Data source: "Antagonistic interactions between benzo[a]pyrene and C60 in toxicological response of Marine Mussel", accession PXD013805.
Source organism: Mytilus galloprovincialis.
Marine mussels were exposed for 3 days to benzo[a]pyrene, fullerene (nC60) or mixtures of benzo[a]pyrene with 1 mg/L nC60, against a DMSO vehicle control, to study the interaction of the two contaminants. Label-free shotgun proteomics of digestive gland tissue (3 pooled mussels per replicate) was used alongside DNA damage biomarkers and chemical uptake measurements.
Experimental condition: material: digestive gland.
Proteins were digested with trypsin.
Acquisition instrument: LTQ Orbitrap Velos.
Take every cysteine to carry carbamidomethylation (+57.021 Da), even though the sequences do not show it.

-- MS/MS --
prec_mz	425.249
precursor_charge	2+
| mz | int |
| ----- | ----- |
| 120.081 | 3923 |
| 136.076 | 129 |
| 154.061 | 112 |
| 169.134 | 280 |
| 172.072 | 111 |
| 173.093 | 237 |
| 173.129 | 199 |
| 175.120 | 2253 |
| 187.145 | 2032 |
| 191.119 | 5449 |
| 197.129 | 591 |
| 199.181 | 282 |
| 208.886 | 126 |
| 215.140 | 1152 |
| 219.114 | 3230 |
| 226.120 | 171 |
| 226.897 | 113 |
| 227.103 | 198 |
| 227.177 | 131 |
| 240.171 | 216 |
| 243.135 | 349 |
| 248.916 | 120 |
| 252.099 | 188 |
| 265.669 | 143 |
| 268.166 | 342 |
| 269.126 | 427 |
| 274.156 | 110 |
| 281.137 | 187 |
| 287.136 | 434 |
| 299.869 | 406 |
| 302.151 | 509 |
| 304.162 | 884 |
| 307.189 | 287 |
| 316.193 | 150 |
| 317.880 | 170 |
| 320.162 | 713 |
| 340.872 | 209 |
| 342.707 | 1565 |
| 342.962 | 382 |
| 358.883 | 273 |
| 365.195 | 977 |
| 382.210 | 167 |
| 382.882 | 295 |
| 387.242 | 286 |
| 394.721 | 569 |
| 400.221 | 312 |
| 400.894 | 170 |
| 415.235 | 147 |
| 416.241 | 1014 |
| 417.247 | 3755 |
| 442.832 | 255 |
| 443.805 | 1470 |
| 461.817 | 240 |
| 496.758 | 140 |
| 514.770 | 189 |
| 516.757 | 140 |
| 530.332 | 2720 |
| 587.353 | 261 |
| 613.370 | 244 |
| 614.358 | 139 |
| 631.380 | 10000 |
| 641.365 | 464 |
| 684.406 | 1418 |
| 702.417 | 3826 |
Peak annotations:
- y1, 175.12
- y2, 304.16
- y3, 417.25
- y4, 530.33
- y4++, 265.67
- y5, 631.38
- y5++, 316.19
- y6, 702.42
- b2, 219.11
- b3, 320.16
- y2-NH3, 287.14
- y3-NH3, 400.22
- y5-H2O, 613.37
- y5-NH3, 614.36
- y5-H2O++, 307.19
- y6-H2O, 684.41
- y6-H2O++, 342.71
- b3-H2O, 302.15
- b4-H2O, 415.24
- a2, 191.12
- precursor-H2O++, 416.24
- internal AT, 173.09
- internal TL-CO, 187.15
- internal TL-H2O, 197.13
- internal LL-CO, 199.18
- internal TL, 215.14
- internal LL, 227.18
- internal LE, 243.14
- immonium F, 120.08
Sequence: FATLLER
Confidence in the match: 99%
Mods: none; Share of listed intensity explained: 83%; Bonds covered: 6 of 6; Organism: Mytilus galloprovincialis; Observed mass: 848.483 Da; Order not fixed by the main ion series: none